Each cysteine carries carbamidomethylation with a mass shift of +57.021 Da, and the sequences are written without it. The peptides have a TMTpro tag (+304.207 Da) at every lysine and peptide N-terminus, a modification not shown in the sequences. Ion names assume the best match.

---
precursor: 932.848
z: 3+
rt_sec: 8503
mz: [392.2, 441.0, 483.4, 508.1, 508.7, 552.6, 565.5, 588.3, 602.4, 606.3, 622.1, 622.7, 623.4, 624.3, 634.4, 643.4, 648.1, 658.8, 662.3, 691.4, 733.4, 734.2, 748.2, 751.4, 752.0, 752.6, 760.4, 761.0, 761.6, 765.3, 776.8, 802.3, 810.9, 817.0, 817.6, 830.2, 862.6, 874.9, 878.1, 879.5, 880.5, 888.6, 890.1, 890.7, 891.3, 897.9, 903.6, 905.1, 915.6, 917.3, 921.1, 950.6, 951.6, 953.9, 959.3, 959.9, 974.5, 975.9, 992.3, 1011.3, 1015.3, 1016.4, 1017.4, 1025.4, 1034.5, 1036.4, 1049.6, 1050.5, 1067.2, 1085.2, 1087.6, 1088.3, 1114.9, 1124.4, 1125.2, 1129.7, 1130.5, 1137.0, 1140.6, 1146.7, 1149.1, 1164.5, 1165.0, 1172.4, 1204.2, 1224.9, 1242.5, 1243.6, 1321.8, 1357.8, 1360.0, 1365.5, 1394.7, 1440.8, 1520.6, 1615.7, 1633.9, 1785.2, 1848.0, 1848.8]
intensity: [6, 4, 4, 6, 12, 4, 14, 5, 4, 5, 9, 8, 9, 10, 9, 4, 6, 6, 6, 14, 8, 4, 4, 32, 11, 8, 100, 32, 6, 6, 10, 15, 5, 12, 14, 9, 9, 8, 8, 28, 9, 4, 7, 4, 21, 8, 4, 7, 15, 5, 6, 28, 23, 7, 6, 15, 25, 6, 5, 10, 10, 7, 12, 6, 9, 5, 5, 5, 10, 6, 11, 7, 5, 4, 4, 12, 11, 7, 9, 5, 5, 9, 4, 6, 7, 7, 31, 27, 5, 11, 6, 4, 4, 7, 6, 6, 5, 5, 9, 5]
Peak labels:
623.4: y3 +DGK
751.4: y4 +Q
879.5: y5 +Q
950.6: y6 +A
1049.6: y7 +V
1164.5: y8 +D
1440.8: y10 +YI
891.3: y13++ +LIN
392.2: b1 +S
634.4: b3 +LE
691.4: b4 +G
1129.7: b8
565.5: b8++
1242.5: b9 +I
622.1: b9++
760.4: b11++ +NY
817.0: b12++ +I
959.9: b15++ +DVA
1087.6: b17++ +QQ
733.4: y4-H2O
862.6: y5-NH3
880.5: y5 iso1
1130.5: b8 iso1
1243.6: b9 iso1
Putative peptide: SLEGPLDLINYIDVAQQDGK
Match confidence: 99%
Mods: only the fixed ones
Elemental formula: C112[13C]14H204N26[15N]4O40
Explained intensity: 43%
Measured neutral mass: 2795.522 Da
Stretches of unproven order: L2-E3, P5-D7, D18-K20

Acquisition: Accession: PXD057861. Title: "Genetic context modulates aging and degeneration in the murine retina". Organism: Mus musculus. Sample conditions: material: retina; mixed conditions: nine mouse strains at 4, 12 and 18 months, both sexes, plus pooled carrier channel. Cleavage enzyme: trypsin. Instrument: Orbitrap Eclipse (fragmentation by CID). Fragment m/z values are accurate only to about 0.5.